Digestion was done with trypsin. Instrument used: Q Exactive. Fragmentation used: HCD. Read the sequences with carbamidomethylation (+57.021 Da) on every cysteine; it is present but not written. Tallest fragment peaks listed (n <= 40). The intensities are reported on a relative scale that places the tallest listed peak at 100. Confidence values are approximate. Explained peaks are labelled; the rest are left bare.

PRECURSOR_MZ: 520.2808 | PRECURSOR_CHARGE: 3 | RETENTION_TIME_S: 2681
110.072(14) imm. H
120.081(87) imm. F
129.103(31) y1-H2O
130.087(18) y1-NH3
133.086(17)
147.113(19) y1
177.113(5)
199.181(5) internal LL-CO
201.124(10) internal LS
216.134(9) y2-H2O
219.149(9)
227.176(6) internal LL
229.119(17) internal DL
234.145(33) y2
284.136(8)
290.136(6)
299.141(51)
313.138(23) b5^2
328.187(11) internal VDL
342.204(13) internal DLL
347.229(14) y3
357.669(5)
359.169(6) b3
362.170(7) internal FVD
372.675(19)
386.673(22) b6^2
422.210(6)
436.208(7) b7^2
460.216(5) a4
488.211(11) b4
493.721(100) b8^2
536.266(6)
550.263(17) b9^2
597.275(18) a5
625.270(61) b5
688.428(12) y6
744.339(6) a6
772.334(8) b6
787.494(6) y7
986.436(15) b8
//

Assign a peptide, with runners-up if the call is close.
SDREHFVDLLLSK
ID confidence: 99%

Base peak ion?
The m/z 493.721 peak is b8^2, meaning the first 8 residues (SDREHFVD), charge 2+.

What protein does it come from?
Alpha-1-acid glycoprotein (ORM1, Q3SZR3), residues 112 to 124 (shared; other genes: 1).

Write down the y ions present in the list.
y1, y2, y3, y6 and y7.